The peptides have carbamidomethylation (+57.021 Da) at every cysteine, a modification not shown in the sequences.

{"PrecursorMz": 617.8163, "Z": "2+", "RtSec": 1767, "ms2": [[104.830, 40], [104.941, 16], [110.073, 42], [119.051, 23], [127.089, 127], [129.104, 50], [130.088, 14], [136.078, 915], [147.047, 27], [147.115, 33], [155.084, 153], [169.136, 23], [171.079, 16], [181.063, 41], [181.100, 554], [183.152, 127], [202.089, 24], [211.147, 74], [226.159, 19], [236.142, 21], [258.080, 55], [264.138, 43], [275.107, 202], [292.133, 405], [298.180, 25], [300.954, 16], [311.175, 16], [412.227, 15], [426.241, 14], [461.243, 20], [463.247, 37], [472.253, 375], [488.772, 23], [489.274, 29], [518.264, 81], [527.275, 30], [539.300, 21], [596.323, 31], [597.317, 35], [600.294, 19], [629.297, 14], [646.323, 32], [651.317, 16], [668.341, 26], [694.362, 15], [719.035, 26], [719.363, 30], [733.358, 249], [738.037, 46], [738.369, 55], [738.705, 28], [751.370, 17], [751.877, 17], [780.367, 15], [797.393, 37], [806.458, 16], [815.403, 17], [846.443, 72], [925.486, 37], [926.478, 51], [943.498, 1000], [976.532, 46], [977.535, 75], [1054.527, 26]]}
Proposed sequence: YQPLSQGNAEK (secure)
Formula: C53H83N15O19 | Monoisotopic mass: 1233.5990 Da | Precursor error: +15.4 ppm | Share of listed intensity explained: 68%
Marked peaks: 147.115 (y1); 461.243 (y4); 518.264 (y5); 646.323 (y6); 733.358 (y7); 846.443 (y8); 943.498 (y9); 472.253 (y9(2+)); 292.133 (b2); 129.104 (y1-18); 130.088 (y1-17); 629.297 (y6-17); 925.486 (y9-18); 926.478 (y9-17); 463.247 (y9-18(2+)); 1054.527 (y10-17); 527.275 (y10-18(2+)); 275.107 (b2-17); 264.138 (a2); 183.152 (internal PL-28); 211.147 (internal PL); 298.180 (internal PLS); 426.241 (internal QPLS); 136.078 (imm(Y))

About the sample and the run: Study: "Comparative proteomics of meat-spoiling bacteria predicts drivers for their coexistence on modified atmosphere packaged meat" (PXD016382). Recorded for this sample: material: bacterial cells; medium: meat simulation medium; time: exponential growth phase. The proteins were cleaved with trypsin. Recorded with HCD fragmentation (instrument: Q Exactive HF-X).